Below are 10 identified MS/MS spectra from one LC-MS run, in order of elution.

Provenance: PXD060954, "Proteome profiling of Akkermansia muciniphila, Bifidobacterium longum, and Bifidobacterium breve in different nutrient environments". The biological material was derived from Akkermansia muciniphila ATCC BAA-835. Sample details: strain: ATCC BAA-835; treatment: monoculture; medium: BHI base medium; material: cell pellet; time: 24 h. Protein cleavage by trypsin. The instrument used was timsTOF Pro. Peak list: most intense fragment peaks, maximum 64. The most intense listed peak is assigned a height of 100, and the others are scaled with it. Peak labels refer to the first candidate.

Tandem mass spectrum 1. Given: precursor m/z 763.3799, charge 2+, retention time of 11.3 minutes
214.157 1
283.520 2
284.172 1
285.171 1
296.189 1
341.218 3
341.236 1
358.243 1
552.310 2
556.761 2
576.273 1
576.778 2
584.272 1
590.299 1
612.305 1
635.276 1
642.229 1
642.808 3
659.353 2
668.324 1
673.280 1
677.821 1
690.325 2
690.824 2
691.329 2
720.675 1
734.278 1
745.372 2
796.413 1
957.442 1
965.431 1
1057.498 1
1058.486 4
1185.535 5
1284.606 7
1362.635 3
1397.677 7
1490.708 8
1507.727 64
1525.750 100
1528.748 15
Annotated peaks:
y2+ +HK: 284.172
y5+ +DFI: 659.353
y6+ +H: 796.413
y8+ +TC(cam): 1057.498
y9+ +Q: 1185.535
y10+ +V: 1284.606
y10++: 642.808
y11+ +L: 1397.677
b3+ +QLV: 341.218
b11++: 690.325
y9-H2O++: 584.272
b5-H2O+: 552.310
b8-NH3+: 965.431
b11-NH3+: 1362.635
a2+: 214.157
precursor+: 1525.750
b11++ 13C: 690.824
b11++ 13C2: 691.329
Best hit: QLVQTC(cam)HDFIHK
Match confidence: 90%
Also possible: none close
Modifications: carbamidomethylation on C6
Calculated mass: 1524.7507 Da

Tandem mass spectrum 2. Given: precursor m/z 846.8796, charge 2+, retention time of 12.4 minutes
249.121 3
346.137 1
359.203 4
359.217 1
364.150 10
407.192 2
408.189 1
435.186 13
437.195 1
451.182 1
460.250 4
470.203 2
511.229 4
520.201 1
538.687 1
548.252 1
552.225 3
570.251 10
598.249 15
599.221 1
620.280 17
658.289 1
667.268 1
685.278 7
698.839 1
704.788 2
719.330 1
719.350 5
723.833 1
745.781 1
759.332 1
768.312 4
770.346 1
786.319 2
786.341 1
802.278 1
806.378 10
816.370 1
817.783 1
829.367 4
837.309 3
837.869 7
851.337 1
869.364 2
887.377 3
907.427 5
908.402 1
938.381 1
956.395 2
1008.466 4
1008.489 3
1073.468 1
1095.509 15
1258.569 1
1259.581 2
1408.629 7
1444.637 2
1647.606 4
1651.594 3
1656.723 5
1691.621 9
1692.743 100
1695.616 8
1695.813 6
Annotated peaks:
y3+ +PSR: 359.203
y4+ +T: 460.250
y5+ +C(cam): 620.280
y6+ +V: 719.350
y7+ +S: 806.378
y8+ +T: 907.427
y10+ +ST: 1095.509
y10++: 548.252
y11+ +Y: 1258.569
y13+ +DA: 1444.637
b2+ +FT: 249.121
b3+ +D: 364.150
b4+ +A: 435.186
b5+ +Y: 598.249
b6+ +S: 685.278
b8+ +TT: 887.377
b10+ +SV: 1073.468
b3-H2O+: 346.137
b6-H2O+: 667.268
b7-H2O+: 768.312
b8-H2O+: 869.364
b9-H2O+: 956.395
a4+: 407.192
a5+: 570.251
precursor-H2O++: 837.869
precursor+: 1692.743
internal TDAY: 451.182
Best hit: FTDAYSTTSVC(cam)TPSR
Match confidence: 99%
Also possible: none close
Modifications: carbamidomethylation on C11
Calculated mass: 1691.7461 Da

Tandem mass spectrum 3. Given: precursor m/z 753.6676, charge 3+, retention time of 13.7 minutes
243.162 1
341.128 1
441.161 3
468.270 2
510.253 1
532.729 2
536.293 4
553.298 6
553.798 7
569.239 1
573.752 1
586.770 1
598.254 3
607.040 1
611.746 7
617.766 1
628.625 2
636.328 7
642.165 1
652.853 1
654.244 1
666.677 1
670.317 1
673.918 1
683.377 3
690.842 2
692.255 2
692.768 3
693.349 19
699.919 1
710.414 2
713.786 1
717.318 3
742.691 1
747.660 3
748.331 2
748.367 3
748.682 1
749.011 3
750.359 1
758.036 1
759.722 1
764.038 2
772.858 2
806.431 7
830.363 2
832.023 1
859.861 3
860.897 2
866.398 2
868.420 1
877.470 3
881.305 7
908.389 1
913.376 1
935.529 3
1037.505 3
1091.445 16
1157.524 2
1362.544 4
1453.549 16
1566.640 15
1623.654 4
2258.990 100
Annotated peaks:
y6+: 636.328
y7+ +G: 693.349
y8+ +L: 806.431
y9+ +A: 877.470
y10+ +C(cam): 1037.505
b7+: 881.305
b7++: 441.161
b9+ +PL: 1091.445
b10++ +M: 611.746
b12+ +C(cam)A: 1453.549
b13+ +L: 1566.640
b14+ +G: 1623.654
b16++ +TT: 913.376
y10-H2O++: 510.253
precursor-H2O+++: 747.660
Best hit: TGHHC(cam)C(cam)QPLMC(cam)ALGTTGTTR
Match confidence: 90%
Also possible: none close
Modifications: carbamidomethylation on C5, carbamidomethylation on C6 and carbamidomethylation on C11
Calculated mass: 2257.9813 Da

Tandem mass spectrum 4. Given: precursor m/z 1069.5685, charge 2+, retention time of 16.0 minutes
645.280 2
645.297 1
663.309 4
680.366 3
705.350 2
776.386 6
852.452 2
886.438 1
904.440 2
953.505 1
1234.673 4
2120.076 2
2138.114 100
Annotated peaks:
y6+: 680.366
y8+ +AT: 852.452
y9+ +T: 953.505
y12+ +PIA: 1234.673
b7+: 663.309
b8+ +I: 776.386
b9+ +Q: 904.440
b7-H2O+: 645.297
b9-H2O+: 886.438
precursor+: 2138.114
Best hit: AAGFSTQIQPIATATPEHVAK
Match confidence: 90%
Also possible: none close
Modifications: none
Calculated mass: 2137.1168 Da

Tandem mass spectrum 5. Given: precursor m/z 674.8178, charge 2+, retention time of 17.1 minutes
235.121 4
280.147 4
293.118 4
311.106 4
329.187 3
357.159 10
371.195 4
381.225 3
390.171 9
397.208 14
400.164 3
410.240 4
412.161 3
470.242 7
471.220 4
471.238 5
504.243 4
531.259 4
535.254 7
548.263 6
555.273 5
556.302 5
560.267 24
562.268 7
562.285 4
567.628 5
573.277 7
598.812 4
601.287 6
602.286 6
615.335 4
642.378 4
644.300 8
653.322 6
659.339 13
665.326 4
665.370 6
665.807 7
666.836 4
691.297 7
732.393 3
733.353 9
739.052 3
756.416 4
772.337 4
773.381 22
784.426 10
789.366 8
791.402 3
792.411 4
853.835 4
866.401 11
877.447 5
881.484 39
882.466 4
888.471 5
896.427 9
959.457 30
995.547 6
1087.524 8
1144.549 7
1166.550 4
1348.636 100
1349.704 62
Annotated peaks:
y3+ +SYK: 397.208
y4+ +Y: 560.267
y5+ +V: 659.339
y6+ +N: 773.381
y7+ +W: 959.457
y8+ +Q: 1087.524
y9+ +G: 1144.549
y10++ +G: 601.287
b4+: 390.171
b7+ +WNV: 789.366
y7-H2O++: 471.238
y8-H2O++: 535.254
b7-NH3+: 772.337
precursor-H2O++: 665.807
precursor+: 1348.636
Best hit: FGGQWNVYSYK
Match confidence: 99%
Also possible: none close
Modifications: none
Calculated mass: 1347.6248 Da

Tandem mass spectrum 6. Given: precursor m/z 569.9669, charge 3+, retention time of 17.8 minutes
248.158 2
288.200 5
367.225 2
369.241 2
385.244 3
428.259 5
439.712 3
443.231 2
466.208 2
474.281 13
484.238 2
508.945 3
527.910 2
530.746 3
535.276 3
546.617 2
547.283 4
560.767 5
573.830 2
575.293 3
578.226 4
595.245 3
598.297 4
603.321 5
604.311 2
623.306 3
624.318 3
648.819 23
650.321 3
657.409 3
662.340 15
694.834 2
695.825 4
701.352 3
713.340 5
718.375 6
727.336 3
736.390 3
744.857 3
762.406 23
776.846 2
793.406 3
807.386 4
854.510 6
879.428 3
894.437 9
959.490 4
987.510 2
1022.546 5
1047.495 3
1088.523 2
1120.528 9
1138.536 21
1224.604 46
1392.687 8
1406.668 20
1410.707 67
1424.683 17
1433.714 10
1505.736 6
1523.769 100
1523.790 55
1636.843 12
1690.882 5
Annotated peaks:
y2+ +IR: 288.200
y3+ +W: 474.281
y4+ +E: 603.321
y7+ +ELN: 959.490
y8+ +E: 1088.523
y10++ +AH: 648.819
y11+ +Q: 1424.683
y12+ +V: 1523.769
y13+ +L: 1636.843
y11-H2O+: 1406.668
y12-H2O+: 1505.736
Best hit: ALVQAHEELNEWIR
Match confidence: 99%
Also possible: none close
Modifications: none
Calculated mass: 1706.8740 Da

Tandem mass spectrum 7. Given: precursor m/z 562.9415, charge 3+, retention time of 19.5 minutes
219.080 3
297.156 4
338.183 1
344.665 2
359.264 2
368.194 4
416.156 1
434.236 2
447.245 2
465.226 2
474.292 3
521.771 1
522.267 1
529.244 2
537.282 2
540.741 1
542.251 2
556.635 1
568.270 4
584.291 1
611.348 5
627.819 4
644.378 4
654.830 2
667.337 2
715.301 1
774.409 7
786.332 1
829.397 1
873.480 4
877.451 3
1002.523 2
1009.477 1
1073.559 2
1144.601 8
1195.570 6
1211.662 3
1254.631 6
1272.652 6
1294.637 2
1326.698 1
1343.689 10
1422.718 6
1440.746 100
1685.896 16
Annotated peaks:
y3+ +LVK: 359.264
y4+ +D: 474.292
y5+ +H: 611.348
y6+ +Y: 774.409
y7+ +V: 873.480
y8+ +E: 1002.523
y9+ +A: 1073.559
y9++: 537.282
y10+ +A: 1144.601
y11+ +Q: 1272.652
y12+ +A: 1343.689
y13+ +P: 1440.746
y11-H2O+: 1254.631
y11-H2O++: 627.819
y13-H2O+: 1422.718
a2+: 219.080
internal PAQ: 297.156
internal PAQA: 368.194
internal YHD: 416.156
internal PAQAAE: 568.270
Best hit: DMPAQAAEVYHDLVK
Match confidence: 99%
Also possible: none close
Modifications: none
Calculated mass: 1685.8083 Da
Likely co-fragmented peptide: HSLHPDIEIPITWK, charge 3, m/z 562.64; its peaks: b3+ 338.183, y3+ 434.236, y5+ 644.378, y10+ 1211.662

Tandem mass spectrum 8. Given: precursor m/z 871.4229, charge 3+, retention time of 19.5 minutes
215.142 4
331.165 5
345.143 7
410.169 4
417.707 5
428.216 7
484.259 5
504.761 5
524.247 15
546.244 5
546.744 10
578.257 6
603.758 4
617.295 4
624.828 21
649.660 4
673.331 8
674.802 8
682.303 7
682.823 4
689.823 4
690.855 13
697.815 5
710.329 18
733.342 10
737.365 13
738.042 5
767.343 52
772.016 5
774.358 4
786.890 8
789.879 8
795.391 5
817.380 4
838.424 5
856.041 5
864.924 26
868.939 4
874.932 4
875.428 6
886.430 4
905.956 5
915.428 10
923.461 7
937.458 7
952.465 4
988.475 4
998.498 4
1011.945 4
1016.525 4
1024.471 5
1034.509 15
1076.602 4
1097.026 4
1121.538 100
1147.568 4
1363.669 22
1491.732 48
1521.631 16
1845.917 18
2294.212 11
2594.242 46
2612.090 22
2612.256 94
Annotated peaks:
y4+: 524.247
y5+ +W: 710.329
y6+ +G: 767.343
y8+ +AV: 937.458
y9+ +S: 1024.471
y10+ +P: 1121.538
y12++ +DQ: 682.823
y13++ +T: 733.342
y14++ +L: 789.879
b3+ +TQT: 331.165
b7+: 774.358
b9+ +FI: 1034.509
b11++ +LT: 624.828
b12+ +D: 1363.669
b13+ +Q: 1491.732
b15++ +PS: 838.424
b17+ +AV: 1845.917
b17++: 923.461
y19-H2O++: 1097.026
b9-H2O+: 1016.525
b12-H2O++: 673.331
b13-H2O++: 737.365
b16-H2O++: 864.924
precursor+: 2612.256
internal TDQ: 345.143
Best hit: TQTAEKDFILTDQPSAVGWYADR
Match confidence: 99%
Also possible: none close
Modifications: none
Calculated mass: 2611.2554 Da

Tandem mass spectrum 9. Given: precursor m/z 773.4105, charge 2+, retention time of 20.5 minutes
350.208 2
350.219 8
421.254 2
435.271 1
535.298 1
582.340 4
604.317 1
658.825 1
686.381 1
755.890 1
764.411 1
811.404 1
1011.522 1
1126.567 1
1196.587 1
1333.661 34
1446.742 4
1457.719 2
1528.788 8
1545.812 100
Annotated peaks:
y3+ +LFR: 435.271
y4+ +F: 582.340
y6+ +ND: 811.404
y8+ +SL: 1011.522
y10+ +AN: 1196.587
y11+ +H: 1333.661
y12+ +L: 1446.742
b3+ +VLH: 350.219
b4+ +A: 421.254
b5+ +N: 535.298
y11-NH3++: 658.825
b6-H2O+: 604.317
precursor-H2O++: 764.411
precursor+: 1545.812
Best hit: VLHANSLNDFLFR
Match confidence: 99%
Also possible: none close
Modifications: none
Calculated mass: 1544.8100 Da

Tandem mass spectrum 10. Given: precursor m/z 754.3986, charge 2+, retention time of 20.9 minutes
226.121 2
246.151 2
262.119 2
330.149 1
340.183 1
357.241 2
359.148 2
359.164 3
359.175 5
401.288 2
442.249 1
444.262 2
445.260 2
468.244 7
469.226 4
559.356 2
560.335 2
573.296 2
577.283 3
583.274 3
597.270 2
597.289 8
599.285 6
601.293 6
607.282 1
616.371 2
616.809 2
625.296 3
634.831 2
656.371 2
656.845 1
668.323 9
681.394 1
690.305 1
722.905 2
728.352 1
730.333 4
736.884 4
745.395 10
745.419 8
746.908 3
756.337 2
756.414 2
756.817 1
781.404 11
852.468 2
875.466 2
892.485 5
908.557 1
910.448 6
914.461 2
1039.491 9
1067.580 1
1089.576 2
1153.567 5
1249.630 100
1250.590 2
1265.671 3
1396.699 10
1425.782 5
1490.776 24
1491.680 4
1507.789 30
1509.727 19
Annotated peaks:
y3+ +LLR: 401.288
y5+ +GT: 559.356
y7+ +GE: 745.419
y8+ +F: 892.485
y10+ +NM(ox): 1153.567
y10++: 577.283
y8-NH3+: 875.466
y11-NH3+: 1249.630
b5-NH3+: 599.285
precursor-H2O++: 745.395
precursor+: 1507.789
Best hit: QLLNM(ox)FGEGTLLR
Match confidence: 90%
Also possible: none close
Modifications: oxidation on M5
Calculated mass: 1506.7864 Da